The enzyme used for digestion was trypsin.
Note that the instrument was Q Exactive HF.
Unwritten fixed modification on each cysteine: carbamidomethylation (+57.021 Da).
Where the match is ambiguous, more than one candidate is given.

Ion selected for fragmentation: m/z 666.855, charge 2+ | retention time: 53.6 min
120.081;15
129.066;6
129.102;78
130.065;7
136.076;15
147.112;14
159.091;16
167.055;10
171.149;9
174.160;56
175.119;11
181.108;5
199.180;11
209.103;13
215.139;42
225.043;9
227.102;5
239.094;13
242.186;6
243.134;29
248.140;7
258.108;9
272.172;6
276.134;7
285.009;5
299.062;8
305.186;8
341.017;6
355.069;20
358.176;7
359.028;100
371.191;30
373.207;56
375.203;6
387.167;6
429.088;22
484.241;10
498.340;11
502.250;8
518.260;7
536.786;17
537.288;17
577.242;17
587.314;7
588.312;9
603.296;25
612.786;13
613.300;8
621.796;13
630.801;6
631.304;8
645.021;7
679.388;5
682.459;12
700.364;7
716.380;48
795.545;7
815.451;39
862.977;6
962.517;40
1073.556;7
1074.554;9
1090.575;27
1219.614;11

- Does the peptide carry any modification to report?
  No reportable modification.

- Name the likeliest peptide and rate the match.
  IEQFVLTEPEK
Confidence: 99%

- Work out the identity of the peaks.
  120.08 (imm(F)) | 129.10 (y1-H2O+) | 147.11 (y1+) | 215.14 (a2+) | 227.10 (int. EP) | 243.13 (b2+) | 248.14 (int. QF-CO) | 258.11 (int. EQ) | 276.13 (int. QF) | 371.19 (b3+) | 373.21 (y3+) | 375.20 (int. QFV) | 484.24 (y4-H2O+) | 502.25 (y4+) | 518.26 (b4+) | 536.79 (y9-H2O++) | 537.29 (y9-H2O++ iso1) | 603.30 (y5+) | 716.38 (y6+) | 815.45 (y7+) | 962.52 (y8+) | 1073.56 (y9-NH3+) | 1074.55 (y9-NH3+ iso1) | 1090.58 (y9+) | 1219.61 (y10+)

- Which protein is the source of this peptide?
  Serine--tRNA ligase, cytoplasmic (SES1, Q9HGT6), residues 301 to 311.

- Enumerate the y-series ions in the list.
  y1, y3, y4, y5, y6, y7, y8, y9 and y10.

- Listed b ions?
  b2, b3 and b4.